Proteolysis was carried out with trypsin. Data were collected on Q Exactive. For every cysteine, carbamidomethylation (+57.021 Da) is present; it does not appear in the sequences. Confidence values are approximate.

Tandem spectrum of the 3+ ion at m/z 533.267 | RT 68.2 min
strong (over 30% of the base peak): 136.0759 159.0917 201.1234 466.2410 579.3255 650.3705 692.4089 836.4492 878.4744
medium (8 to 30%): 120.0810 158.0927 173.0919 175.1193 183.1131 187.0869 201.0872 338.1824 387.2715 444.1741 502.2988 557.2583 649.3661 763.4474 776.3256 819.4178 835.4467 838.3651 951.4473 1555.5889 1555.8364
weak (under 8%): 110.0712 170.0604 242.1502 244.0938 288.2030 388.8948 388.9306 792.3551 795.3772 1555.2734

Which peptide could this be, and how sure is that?
AEENLYDALLQYR
Match probability: 99%
Other contenders: none

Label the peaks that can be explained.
{"y1": 175.1193, "y2": 338.1824, "y3": 466.2410, "y4": 579.3255, "y5": 692.4089, "y6": 763.4474, "y7": 878.4744, "b2": 201.0872, "b4": 444.1741, "b5": 557.2583, "y1-NH3": 158.0927, "a2": 173.0919, "internal LQ": 242.1502, "internal EN": 244.0938, "Y immonium": 136.0759}